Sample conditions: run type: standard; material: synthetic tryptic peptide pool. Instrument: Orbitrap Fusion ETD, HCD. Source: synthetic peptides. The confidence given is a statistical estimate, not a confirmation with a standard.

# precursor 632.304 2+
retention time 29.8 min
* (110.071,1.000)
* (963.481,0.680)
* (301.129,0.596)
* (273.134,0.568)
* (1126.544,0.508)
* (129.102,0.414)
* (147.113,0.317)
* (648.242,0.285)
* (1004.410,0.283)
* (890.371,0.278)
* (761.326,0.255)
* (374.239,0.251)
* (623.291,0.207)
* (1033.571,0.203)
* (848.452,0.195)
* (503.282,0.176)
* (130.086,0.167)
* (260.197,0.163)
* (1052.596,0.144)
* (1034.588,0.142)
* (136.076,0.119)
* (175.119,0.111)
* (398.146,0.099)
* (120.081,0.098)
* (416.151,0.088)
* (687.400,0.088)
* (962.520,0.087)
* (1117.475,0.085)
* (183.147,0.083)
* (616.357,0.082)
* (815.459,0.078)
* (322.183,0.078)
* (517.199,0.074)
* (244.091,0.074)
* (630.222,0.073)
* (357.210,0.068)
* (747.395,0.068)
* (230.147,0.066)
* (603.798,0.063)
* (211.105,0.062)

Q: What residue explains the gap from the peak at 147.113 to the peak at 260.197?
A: The residue matching the gap of 113.084 is leucine or isoleucine (L/I), residue mass 113.084.

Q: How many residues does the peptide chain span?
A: Number of residues: 10.

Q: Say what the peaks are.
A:
110.071 → immonium H
129.102 → y1-H2O
130.086 → y1-NH3
136.076 → immonium Y
147.113 → y1
244.091 → internal EN
260.197 → y2
273.134 → a2
301.129 → b2
357.210 → y3-NH3
374.239 → y3
398.146 → b3-H2O
416.151 → b3
503.282 → y4
517.199 → b4
616.357 → y5
623.291 → p-H2O^2+
630.222 → b5-H2O
648.242 → b5
747.395 → y6
761.326 → b6
848.452 → y7
890.371 → b7
963.481 → y8
1004.410 → b8
1126.544 → y9

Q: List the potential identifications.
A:
  HYDTMIENLK - 99%

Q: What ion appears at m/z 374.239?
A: The peak at m/z 374.239 is assigned to y3, which represents the last 3 residues (NLK), charge 1+.

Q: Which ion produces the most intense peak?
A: It is immonium H at m/z 110.071: the immonium ion of histidine.

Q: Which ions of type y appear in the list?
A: y1, y2, y3, y4, y5, y6, y7, y8 and y9.